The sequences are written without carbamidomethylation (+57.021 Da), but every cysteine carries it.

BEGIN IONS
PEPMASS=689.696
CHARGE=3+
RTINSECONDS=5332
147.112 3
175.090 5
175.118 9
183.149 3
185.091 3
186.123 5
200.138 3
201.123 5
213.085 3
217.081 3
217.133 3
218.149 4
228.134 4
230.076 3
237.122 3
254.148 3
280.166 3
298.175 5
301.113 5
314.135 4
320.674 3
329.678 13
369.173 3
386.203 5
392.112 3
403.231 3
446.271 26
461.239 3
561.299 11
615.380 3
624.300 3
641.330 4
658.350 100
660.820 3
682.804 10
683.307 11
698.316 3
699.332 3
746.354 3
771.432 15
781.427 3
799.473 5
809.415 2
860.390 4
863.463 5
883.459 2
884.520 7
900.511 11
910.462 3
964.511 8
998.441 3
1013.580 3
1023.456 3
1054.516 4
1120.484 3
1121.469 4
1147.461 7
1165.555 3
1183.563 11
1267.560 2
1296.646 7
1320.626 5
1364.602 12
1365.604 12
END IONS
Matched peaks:
m/z 175.118: y1 +R
m/z 446.271: y4 +TVA
m/z 561.299: y5 +D
m/z 658.350: y6 +P
m/z 329.678: y6^2+
m/z 771.432: y7 +L
m/z 884.520: y8 +L
m/z 186.123: b2 +GK
m/z 809.415: b7
m/z 910.462: b8 +T
m/z 1054.516: b10 +GS
m/z 1183.563: b11 +E
m/z 1296.646: b12 +L
m/z 641.330: y6-NH3
m/z 320.674: y6-H2O^2+
m/z 1165.555: b11-H2O
m/z 781.427: a7
m/z 185.091: int. PD-CO
m/z 201.123: int. LS
m/z 213.085: int. PD
m/z 217.081: int. SE
m/z 280.166: int. PLS-H2O
m/z 298.175: int. PLS
m/z 314.135: int. PDT
m/z 461.239: int. PLSY
m/z 624.300: int. PLSYY
Possible identities:
  GKPLSYYTGSELLPDTVAR, secure, 99%
Chemical formula: C93H147N23O30; Share of listed intensity explained: 59%

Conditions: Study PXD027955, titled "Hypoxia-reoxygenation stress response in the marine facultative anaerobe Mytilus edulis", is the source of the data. The specimen is from Mytilus edulis. Conditions of this sample: material: digestive gland mitochondria; extract: phosphoprotein enrichment; treatment: normoxic control. Proteolysis: trypsin. Mass spectrometer: Q Exactive.